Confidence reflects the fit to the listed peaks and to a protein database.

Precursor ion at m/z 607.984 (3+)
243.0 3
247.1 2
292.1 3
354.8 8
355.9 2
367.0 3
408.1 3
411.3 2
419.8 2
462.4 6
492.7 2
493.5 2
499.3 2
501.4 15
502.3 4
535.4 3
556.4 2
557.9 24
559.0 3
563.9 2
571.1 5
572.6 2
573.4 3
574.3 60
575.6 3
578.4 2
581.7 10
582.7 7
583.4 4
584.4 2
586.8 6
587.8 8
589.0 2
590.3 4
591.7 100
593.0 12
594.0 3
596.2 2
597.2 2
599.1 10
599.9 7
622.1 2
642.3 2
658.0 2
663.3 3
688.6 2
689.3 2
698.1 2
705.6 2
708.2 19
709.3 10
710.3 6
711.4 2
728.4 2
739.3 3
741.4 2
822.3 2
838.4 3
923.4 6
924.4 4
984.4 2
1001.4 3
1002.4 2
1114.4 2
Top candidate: [+57.0215]-GPREEIVYLPC[+57.0215]IYR
Posterior probability: 0.30
Ion assignments: 708.2 (y5), 599.1 (y9++), 663.3 (y10++ +E), 739.3 (b6), 838.4 (b7 +V), 419.8 (b7++), 1001.4 (b8 +Y), 501.4 (b8++), 557.9 (b9++ +L), 709.3 (y5 M+1), 1002.4 (b8 M+1)

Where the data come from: Conditions of this sample: material: liver. The peptides come from proteins digested with trypsin. Ion dissociation was performed by CID. Fragment m/z values are accurate only to about 0.5.